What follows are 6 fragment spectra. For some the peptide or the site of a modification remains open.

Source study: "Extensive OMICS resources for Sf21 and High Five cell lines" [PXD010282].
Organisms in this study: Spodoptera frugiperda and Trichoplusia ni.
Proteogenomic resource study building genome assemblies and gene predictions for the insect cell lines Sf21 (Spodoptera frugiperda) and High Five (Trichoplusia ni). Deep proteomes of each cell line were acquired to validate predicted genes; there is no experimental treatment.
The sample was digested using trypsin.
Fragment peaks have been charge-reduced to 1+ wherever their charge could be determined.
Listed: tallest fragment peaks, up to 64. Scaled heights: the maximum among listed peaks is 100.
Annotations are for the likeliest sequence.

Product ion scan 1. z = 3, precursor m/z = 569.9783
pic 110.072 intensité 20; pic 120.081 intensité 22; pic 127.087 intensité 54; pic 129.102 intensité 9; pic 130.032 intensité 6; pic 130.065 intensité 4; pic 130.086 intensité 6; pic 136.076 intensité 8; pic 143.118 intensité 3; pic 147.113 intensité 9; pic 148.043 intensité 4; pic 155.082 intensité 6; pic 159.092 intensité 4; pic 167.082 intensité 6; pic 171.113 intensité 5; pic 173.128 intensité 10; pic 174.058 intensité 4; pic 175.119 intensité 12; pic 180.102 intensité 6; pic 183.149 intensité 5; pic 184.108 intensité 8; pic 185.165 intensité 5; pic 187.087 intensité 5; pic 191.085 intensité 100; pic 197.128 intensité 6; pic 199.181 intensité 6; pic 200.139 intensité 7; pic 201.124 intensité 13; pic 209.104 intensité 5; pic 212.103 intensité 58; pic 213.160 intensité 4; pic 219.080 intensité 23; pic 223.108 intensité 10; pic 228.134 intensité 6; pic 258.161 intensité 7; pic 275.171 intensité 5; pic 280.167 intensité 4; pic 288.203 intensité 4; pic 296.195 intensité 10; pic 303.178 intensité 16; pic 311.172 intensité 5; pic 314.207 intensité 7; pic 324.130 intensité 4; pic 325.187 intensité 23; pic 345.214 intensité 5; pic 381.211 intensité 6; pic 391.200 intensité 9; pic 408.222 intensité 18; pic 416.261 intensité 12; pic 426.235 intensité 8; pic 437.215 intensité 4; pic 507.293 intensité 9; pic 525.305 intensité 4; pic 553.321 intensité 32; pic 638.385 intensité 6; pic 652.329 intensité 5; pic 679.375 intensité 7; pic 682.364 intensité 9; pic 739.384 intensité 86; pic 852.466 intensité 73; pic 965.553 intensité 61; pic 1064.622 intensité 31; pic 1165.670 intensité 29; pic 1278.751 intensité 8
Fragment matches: 110.072 is imm H | 143.118 is internal IG-28 | 155.082 is b2-64 | 171.113 is internal IG | 173.128 is internal TV-28 | 175.119 is y1 | 184.108 is internal PN-28 | 185.165 is internal VL-28 | 191.085 is a2 | 200.139 is internal NL-28 | 201.124 is internal TV | 212.103 is internal PN | 213.160 is internal VL | 219.080 is b2 | 228.134 is internal NL | 296.195 is internal LTV-18 | 303.178 is y3 | 314.207 is internal LTV | 324.130 is internal GEH | 325.187 is internal PNL | 416.261 is y4 | 426.235 is internal PNLT | 437.215 is internal IGEH | 525.305 is internal PNLTV | 553.321 is y5 | 638.385 is internal PNLTVL | 679.375 is b7-64 | 682.364 is y6 | 739.384 is y7 | 852.466 is y8 | 965.553 is y9 | 1064.622 is y10 | 1165.670 is y11 | 1278.751 is y12
Top hit: M[Oxidation]APNLTVLIGEHIGAR 0.99

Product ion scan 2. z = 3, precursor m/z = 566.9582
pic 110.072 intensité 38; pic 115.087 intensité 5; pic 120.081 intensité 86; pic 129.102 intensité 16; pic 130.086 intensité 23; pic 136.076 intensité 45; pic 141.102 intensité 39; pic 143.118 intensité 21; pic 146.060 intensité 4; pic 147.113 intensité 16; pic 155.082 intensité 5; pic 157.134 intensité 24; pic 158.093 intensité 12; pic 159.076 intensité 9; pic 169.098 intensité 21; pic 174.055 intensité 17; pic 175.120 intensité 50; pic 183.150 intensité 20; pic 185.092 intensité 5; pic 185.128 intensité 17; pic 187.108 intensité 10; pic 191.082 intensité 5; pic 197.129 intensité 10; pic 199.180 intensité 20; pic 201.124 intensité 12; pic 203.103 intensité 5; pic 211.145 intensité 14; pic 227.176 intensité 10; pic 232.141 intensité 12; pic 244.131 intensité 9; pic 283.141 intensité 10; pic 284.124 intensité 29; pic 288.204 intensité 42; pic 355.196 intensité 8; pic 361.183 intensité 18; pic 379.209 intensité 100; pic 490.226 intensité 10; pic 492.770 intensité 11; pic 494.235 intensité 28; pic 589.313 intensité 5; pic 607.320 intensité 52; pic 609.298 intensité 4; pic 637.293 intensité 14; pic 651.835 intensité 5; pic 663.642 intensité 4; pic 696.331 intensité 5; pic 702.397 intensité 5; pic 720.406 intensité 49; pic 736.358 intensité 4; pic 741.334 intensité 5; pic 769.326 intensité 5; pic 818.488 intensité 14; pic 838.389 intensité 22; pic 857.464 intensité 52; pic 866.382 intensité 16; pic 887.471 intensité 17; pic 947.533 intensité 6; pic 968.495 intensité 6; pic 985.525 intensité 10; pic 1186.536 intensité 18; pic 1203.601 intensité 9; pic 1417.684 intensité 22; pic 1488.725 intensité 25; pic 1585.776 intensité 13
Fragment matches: 110.072 is imm H | 120.081 is imm F | 141.102 is internal PA-28 | 158.093 is y1-17 | 169.098 is internal PA | 175.120 is y1 | 183.150 is a2 | 199.180 is internal LL-28 | 211.145 is b2 | 227.176 is internal LL | 232.141 is y2 | 284.124 is internal PAD | 379.209 is y3 | 494.235 is y4 | 589.313 is y5-18 | 607.320 is y5 | 651.835 is y10^2+ | 696.331 is b6-18 | 702.397 is y6-18 | 720.406 is y6 | 736.358 is y12-17^2+ | 857.464 is y7 | 968.495 is y8-17 | 985.525 is y8 | 1203.601 is y9 | 1417.684 is y11 | 1488.725 is y12 | 1585.776 is y13
Top hit: LPADVW[Dioxidation]QHLLDFGR 0.90

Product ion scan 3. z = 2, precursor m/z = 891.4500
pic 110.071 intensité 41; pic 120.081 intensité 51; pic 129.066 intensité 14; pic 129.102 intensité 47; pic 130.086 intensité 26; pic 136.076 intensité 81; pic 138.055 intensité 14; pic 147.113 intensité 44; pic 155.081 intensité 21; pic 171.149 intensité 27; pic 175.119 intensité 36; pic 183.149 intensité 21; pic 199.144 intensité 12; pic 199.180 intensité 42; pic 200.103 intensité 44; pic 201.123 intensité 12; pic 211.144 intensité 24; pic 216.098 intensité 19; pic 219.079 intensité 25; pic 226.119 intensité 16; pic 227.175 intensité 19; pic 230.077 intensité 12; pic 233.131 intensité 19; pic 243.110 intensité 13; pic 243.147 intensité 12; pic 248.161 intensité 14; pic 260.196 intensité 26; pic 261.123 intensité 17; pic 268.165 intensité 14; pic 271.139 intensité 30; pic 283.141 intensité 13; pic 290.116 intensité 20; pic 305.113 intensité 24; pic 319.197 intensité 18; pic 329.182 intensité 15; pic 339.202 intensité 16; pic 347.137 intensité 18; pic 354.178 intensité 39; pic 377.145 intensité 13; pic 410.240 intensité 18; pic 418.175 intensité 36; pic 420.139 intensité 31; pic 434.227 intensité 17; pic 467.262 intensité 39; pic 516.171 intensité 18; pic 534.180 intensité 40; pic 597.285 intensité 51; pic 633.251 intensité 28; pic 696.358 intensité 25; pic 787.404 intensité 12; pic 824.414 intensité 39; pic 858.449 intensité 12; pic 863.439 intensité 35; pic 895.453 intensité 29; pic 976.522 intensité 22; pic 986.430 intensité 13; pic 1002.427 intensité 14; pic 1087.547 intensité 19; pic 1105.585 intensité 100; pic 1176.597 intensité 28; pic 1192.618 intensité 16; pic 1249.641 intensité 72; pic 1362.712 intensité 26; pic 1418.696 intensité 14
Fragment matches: 129.066 is b2 | 129.102 is y1-18 | 130.086 is y1-17 | 136.076 is imm Y | 147.113 is y1 | 200.103 is b3 | 243.147 is a4 | 248.161 is y2 | 271.139 is b4 | 290.116 is internal AAM[Oxidation] | 319.197 is y3 | 339.202 is internal PLAG | 354.178 is b5-64 | 410.240 is internal PLAGA | 418.175 is b5 | 434.227 is y4 | 467.262 is b6-64 | 597.285 is y5 | 696.358 is y6 | 824.414 is y8 | 858.449 is parent-64^2+ | 895.453 is y9 | 1105.585 is y11 | 1192.618 is y12 | 1249.641 is y13 | 1362.712 is y14
Top hit: GAAAM[Oxidation]IGSPLAGAVYDATK isolated at M+2 0.99

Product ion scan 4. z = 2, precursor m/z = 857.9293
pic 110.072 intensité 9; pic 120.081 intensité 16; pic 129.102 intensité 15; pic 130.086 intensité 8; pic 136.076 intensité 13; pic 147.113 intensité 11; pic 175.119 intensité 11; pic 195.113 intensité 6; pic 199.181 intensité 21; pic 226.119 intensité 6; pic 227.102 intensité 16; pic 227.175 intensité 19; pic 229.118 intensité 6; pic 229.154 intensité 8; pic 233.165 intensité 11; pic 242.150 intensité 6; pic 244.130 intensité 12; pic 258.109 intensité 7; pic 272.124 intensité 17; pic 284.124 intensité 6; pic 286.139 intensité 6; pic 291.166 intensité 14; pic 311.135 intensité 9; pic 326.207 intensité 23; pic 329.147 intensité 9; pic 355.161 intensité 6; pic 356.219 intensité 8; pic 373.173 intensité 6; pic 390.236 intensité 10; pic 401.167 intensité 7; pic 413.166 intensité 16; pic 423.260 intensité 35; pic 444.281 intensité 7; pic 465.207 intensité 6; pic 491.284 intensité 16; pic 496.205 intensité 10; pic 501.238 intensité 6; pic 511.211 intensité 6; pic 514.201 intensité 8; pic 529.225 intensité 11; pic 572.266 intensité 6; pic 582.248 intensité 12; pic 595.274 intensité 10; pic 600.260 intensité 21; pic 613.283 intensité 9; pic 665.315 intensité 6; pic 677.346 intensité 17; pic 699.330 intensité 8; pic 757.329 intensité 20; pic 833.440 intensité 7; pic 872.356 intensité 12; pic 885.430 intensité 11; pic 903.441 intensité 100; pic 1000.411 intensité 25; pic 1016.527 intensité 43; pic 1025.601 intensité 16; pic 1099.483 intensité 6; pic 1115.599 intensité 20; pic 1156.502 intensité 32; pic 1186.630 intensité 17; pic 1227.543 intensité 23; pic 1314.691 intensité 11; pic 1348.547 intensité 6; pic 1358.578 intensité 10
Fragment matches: 129.102 is y1-18 | 130.086 is y1-17 | 147.113 is y1 | 227.102 is internal PE | 229.118 is internal VE | 242.150 is internal AAV | 244.130 is a3 | 258.109 is internal EGA | 272.124 is b3 | 284.124 is internal PEG | 286.139 is internal GVE | 291.166 is y3 | 329.147 is internal EGAA | 373.173 is a4 | 390.236 is y4 | 401.167 is b4 | 413.166 is internal PEGE | 491.284 is y5 | 511.211 is b6-18 | 529.225 is b6 | 572.266 is a7 | 582.248 is b7-18 | 600.260 is b7 | 613.283 is internal PEGETV | 677.346 is y7 | 699.330 is b8 | 885.430 is y9-18 | 903.441 is y9 | 1016.527 is y10 | 1115.599 is y11 | 1186.630 is y12 | 1314.691 is y14
Top hit: N[Deamidated]GVEGAAVLPEGETVGSK 0.99

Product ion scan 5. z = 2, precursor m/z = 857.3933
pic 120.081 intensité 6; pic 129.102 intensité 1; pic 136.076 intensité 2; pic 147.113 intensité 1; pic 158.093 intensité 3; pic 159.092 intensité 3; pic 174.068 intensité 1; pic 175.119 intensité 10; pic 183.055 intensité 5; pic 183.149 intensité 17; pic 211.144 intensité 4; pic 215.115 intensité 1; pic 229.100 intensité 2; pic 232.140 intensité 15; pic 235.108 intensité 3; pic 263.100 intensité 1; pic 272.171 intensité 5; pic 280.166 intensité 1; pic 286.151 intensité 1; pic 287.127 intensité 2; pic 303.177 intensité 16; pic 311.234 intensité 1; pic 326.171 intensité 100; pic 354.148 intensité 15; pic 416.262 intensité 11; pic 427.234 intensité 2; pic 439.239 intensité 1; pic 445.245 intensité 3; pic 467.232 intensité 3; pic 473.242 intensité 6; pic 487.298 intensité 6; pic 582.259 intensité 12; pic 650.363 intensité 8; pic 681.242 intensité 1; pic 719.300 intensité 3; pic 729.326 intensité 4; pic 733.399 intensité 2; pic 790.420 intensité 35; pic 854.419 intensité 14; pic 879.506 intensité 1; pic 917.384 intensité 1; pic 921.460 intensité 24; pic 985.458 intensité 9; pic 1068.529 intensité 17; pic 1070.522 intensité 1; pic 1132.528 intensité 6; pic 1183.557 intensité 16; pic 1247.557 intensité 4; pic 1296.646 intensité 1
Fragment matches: 120.081 is imm F | 136.076 is imm Y | 158.093 is y1-17 | 175.119 is y1 | 215.115 is y2-17 | 229.100 is a2 | 232.140 is y2 | 286.151 is y3-17 | 303.177 is y3 | 326.171 is internal PLD | 354.148 is b3 | 416.262 is y4 | 439.239 is a4 | 467.232 is b4 | 473.242 is internal PLDF | 487.298 is y5 | 582.259 is b5 | 650.363 is y6 | 729.326 is b6 | 733.399 is y7-64 | 790.420 is y8-64 | 854.419 is y8 | 917.384 is b8 | 921.460 is y9-64 | 985.458 is y9 | 1068.529 is y10-64 | 1132.528 is y10 | 1183.557 is y11-64 | 1247.557 is y11 | 1296.646 is y12-64
Top hit: C[Pyro-carbamidomethyl]LPLDFMGM[Oxidation]YALAGR 0.70

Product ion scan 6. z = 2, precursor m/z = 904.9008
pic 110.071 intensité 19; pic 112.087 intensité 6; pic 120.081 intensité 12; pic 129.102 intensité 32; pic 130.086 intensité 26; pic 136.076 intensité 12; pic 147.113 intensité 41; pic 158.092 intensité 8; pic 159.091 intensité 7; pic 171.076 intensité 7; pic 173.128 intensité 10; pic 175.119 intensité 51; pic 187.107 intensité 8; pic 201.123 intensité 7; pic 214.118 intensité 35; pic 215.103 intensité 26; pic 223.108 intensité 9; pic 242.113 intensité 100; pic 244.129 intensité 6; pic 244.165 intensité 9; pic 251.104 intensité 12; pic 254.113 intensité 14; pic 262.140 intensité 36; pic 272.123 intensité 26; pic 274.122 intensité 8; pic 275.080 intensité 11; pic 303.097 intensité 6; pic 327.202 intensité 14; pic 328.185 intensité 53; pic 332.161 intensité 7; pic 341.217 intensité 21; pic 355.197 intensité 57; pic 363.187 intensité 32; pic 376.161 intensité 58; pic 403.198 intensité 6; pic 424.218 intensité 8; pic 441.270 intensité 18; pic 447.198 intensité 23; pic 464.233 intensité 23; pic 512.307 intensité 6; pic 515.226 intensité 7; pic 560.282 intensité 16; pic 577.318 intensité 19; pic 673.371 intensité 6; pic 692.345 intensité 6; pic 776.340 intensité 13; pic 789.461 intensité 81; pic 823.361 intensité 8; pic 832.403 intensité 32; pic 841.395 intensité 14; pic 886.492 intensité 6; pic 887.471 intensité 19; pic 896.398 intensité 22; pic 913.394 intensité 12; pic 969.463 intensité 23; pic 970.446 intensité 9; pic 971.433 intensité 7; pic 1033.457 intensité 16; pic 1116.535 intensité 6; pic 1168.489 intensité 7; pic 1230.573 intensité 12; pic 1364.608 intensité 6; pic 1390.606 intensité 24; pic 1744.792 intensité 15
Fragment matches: 110.071 is imm H | 120.081 is imm F | 129.102 is y1-18 | 130.086 is y1-17 | 147.113 is y1 | 214.118 is a2 | 242.113 is b2 | 244.129 is y2-18 | 262.140 is y2 | 274.122 is internal LC[Carbamidomethyl] | 275.080 is internal C[Carbamidomethyl]N | 327.202 is a3 | 355.197 is b3 | 363.187 is y3 | 464.233 is y4 | 515.226 is b4 | 577.318 is y5 | 692.345 is y6 | 776.340 is b6 | 832.403 is y8-64 | 896.398 is y8 | 913.394 is b7 | 969.463 is y9-64 | 1033.457 is y9 | 1116.535 is y10-64 | 1168.489 is b10-64 | 1230.573 is y11-64 | 1390.606 is y12-64
Top hit: [Formyl]-NVLC[Carbamidomethyl]NFHGM[Oxidation]DLTTDK 0.90